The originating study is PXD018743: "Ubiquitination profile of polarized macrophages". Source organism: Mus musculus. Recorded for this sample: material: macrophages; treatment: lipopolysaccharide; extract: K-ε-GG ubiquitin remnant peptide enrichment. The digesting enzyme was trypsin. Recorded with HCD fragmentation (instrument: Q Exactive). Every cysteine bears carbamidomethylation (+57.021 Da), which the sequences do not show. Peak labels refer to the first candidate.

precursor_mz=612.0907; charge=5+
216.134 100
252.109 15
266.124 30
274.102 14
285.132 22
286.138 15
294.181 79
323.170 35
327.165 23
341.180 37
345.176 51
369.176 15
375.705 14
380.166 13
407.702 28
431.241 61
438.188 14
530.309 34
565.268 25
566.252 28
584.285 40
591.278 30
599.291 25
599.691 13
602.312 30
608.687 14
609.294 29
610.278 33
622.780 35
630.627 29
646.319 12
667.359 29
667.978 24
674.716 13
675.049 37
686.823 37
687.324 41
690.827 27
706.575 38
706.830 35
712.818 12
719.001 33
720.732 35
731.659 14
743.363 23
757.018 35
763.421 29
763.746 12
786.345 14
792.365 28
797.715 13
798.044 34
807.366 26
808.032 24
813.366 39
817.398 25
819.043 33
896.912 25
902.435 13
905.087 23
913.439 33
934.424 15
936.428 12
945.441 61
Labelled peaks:
- b2, 216.13
- int. NH, 252.11
- int. HQ, 266.12
- int. EGS, 274.10
- int. HF, 285.13
- y2, 294.18
- b3-H2O, 327.17
- b3, 345.18
- y6-CH4SO(2+), 375.71
- int. NHQ, 380.17
- y6(2+), 407.70
- y3, 431.24
- int. WNH, 438.19
- y4, 530.31
- y8(2+), 565.27
- b10(2+), 584.29
- precursor-CH4SO(5+), 599.29
- b6, 602.31
- precursor-NH3(5+), 608.69
- y9(2+), 622.78
- y14(3+), 630.63
- y5, 667.36
- y10(2+), 686.82
- y10(2+) 13C, 687.32
- b12(2+), 712.82
- y16(3+), 719.00
- y11(2+), 743.36
- y17(3+), 757.02
- b13(2+), 786.35
- y18(3+), 819.04
- y13(2+), 896.91
- b8, 902.44
- y14-CH4SO(2+), 913.44
- y14-H2O(2+), 936.43
- y14(2+), 945.44
Best hit: SKEGSIWNHQPCFLKDWEM(+15.99)HVHFK
Assignment confidence: very high, 99%
Could also be: -
Cleavages seen: 17 of 23
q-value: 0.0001
Protein's organism: Mus musculus
Order taken from the database: S1-K2, G4-I6, H9-Q10, W17-E18, F23-K24